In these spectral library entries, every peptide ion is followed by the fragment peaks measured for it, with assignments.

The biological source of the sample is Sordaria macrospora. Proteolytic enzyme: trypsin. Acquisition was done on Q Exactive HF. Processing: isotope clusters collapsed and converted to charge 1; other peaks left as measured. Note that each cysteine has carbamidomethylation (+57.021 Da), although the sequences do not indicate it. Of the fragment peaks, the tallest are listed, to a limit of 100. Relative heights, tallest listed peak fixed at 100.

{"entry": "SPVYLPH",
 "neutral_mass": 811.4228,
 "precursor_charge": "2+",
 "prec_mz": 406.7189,
 "msms": [[60.045, 5, "a1"], [70.030, 1], [70.066, 56, "immonium P"], [72.082, 40, "immonium V"], [74.061, 3], [84.045, 3], [84.081, 6], [86.097, 40, "immonium L/I"], [101.072, 5], [104.053, 3], [110.072, 18, "immonium H"], [115.087, 3], [116.071, 1], [120.081, 9], [128.082, 7], [129.103, 11], [130.087, 2], [136.076, 10, "immonium Y"], [138.066, 1, "y1-H2O"], [143.118, 2], [147.113, 6], [156.077, 30, "y1"], [157.082, 1, "y1 isotope"], [157.097, 38, "a2"], [166.061, 1], [169.134, 25, "internal PV-CO"], [171.113, 1], [173.129, 1], [175.119, 8], [177.102, 1], [183.113, 2], [183.150, 1], [185.074, 1], [185.093, 26, "b2"], [197.129, 12, "internal PV"], [201.124, 4], [213.088, 2], [221.129, 11], [232.111, 2], [235.120, 29, "y2-H2O"], [235.144, 4, "internal VY-CO"], [249.122, 2], [253.130, 100, "y2"], [263.140, 4, "internal VY"], [266.150, 3, "b3-H2O"], [270.110, 1], [274.188, 1], [284.161, 5, "b3"], [294.182, 4], [360.195, 5, "internal PVY"], [366.215, 6, "y3"], [419.240, 1], [434.218, 11], [447.220, 1, "b4"], [453.283, 2], [473.302, 3], [529.278, 14, "y4"], [534.273, 1], [551.291, 2], [564.287, 9], [568.316, 1], [569.325, 4], [617.308, 1], [628.349, 6, "y5"], [678.388, 3], [705.378, 7], [725.399, 25, "y6"]]}
Assignment confidence: confident

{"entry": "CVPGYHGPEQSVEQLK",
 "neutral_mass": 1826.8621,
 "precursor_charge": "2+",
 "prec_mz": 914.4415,
 "msms": [[215.139, 3], [227.176, 2], [243.135, 2], [244.112, 2], [260.198, 2, "y2"], [262.086, 7], [266.150, 10], [272.107, 10], [289.131, 1], [298.214, 2], [314.147, 1], [333.124, 5], [343.180, 1], [371.176, 9], [371.229, 1, "y3-NH3"], [372.159, 12], [388.257, 2, "y3"], [390.169, 3], [404.164, 2], [422.241, 1], [428.206, 1], [441.180, 3], [444.157, 1], [455.204, 2, "internal PGYH"], [458.208, 3], [486.203, 7], [487.190, 3], [493.244, 3], [512.221, 2], [517.304, 2, "y4"], [518.291, 2], [527.265, 1], [530.235, 1], [557.238, 26], [575.250, 6], [583.271, 1], [598.305, 2], [601.273, 2], [606.289, 2], [611.255, 1], [628.280, 2], [629.269, 3], [655.313, 2], [655.806, 2], [660.349, 2], [668.275, 1], [685.301, 2], [686.287, 3], [689.334, 2], [703.404, 1, "y6"], [721.350, 1], [731.398, 3], [786.368, 2], [802.385, 2], [825.377, 4], [841.394, 3, "b15++"], [841.908, 1], [882.394, 1], [883.416, 1], [886.460, 5], [896.439, 1], [930.478, 3], [1029.501, 3], [1052.491, 3], [1057.554, 5, "y9"], [1086.525, 2], [1087.514, 3], [1093.542, 3], [1114.574, 13, "y10"], [1138.527, 2], [1181.528, 3], [1251.630, 10, "y11"], [1309.595, 2], [1310.582, 2], [1354.658, 3], [1414.693, 2, "y12"], [1422.661, 4], [1439.667, 6], [1471.712, 2, "y13"], [1482.792, 8], [1550.745, 1, "y14-H2O"], [1551.726, 5], [1551.739, 6, "y14-NH3"], [1568.770, 86, "y14"], [1667.844, 9, "y15"], [1679.758, 4], [1792.841, 3], [1810.866, 2], [1827.894, 37], [1841.893, 2], [1921.925, 5], [1937.017, 17], [1938.943, 100], [1939.923, 4], [2038.010, 5], [2068.951, 21], [2095.028, 15], [2166.064, 18], [2237.093, 2], [2351.148, 2]]}
Assignment confidence: confident

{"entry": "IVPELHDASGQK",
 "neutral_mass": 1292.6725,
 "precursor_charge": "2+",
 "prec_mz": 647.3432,
 "msms": [[110.072, 2, "immonium H"], [129.103, 6, "y1-H2O"], [130.087, 3, "y1-NH3"], [136.076, 2], [141.103, 2], [147.113, 6, "y1"], [185.165, 21, "a2"], [199.108, 6, "internal PE-CO"], [213.160, 6, "b2"], [227.103, 15, "internal PE"], [332.195, 1, "y3"], [340.187, 6, "internal PEL"], [419.225, 2, "y4"], [449.252, 2], [477.247, 2, "internal PELH"], [490.263, 6, "y5"], [523.260, 2], [532.263, 3, "y10-H2O++"], [532.758, 3, "y10-NH3++"], [592.273, 4, "internal PELHD"], [605.290, 9, "y6"], [663.310, 2, "internal PELHDA"], [742.349, 16, "y7"], [750.342, 2], [807.367, 2], [824.391, 3], [855.434, 18, "y8"], [907.427, 1], [935.421, 5], [953.438, 1], [966.464, 3, "y9-H2O"], [984.477, 7, "y9"], [994.462, 1], [1046.498, 2], [1064.510, 1, "y10-NH3"], [1081.529, 100, "y10"], [1180.596, 4, "y11"], [1234.659, 1]]}
Assignment confidence: confident